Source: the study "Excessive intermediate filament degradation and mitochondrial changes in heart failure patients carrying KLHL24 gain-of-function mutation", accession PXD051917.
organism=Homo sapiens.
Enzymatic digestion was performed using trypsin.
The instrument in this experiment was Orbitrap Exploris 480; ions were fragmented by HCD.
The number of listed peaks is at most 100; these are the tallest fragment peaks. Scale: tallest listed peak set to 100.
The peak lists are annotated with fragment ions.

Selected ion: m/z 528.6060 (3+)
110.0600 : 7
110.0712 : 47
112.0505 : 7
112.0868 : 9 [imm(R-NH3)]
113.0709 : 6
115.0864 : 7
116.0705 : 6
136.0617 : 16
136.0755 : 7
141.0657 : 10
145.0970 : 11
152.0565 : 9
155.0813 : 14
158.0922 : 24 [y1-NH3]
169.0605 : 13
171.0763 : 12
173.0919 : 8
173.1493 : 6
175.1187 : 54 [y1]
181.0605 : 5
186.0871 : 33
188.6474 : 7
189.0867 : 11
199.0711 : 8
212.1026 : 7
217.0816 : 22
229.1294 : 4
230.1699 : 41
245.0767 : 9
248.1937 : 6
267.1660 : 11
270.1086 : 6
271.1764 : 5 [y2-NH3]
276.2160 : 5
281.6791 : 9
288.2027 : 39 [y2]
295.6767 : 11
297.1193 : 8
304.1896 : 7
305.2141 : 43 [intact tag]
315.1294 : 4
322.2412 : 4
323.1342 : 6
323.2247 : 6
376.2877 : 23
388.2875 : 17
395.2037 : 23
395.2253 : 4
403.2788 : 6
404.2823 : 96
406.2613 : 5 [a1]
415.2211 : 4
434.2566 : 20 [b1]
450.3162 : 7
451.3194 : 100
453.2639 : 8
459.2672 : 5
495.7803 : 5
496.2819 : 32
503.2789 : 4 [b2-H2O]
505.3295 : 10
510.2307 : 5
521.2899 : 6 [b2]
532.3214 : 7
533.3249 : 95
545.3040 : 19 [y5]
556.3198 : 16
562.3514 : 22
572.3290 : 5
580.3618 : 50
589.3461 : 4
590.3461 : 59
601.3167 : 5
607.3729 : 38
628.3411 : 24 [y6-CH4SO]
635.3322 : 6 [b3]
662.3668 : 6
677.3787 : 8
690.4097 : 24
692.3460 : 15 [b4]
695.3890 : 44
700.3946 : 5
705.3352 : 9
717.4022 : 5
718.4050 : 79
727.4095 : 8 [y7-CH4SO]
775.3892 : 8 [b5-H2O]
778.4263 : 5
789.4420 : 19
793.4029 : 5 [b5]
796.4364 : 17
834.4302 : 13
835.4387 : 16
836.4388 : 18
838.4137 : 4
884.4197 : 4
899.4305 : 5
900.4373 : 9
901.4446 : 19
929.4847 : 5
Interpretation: [+304.2071]-ESNGTVM[+15.9949]GAELR (prob. 90%)
Mods: a TMTpro tag on the N-terminus and oxidation on M7; Molecular formula: C58[13C]7H111N17[15N]2O24S; Precursor mass error: +1.0 ppm; Intensity explained: 18%; Cleavages seen: 8 of 11; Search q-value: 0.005; Protein match: Myosin light chain 4 (MYL4, P12829); Protein's organism: Homo sapiens; Neutral mass: 1582.796 Da
Further peaks fit a co-eluting peptide: [+304.2071]-VEGQATDEK[+304.2071] [z=3] - y1 451.32; b2 533.32; y2 580.36; b3 590.35; y3 695.39; b4 718.41; b5 789.44; y4 796.44